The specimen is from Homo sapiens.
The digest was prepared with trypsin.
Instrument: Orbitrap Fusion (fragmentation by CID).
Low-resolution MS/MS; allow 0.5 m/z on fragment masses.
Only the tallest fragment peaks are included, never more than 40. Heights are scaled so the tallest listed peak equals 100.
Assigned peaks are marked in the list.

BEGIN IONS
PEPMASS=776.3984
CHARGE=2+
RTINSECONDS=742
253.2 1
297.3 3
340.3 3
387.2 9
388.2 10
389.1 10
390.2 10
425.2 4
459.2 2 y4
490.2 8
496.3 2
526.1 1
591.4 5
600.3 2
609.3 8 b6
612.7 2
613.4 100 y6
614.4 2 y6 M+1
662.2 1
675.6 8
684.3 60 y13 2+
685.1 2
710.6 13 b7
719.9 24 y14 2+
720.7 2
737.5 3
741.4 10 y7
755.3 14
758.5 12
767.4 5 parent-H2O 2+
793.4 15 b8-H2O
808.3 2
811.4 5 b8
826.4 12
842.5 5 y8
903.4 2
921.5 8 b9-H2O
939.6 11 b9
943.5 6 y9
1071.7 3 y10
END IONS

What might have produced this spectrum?
(ac)-AAPAQQTTQPGGGK(ac)R, probability 0.99

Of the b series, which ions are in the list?
b6, b7, b8 and b9.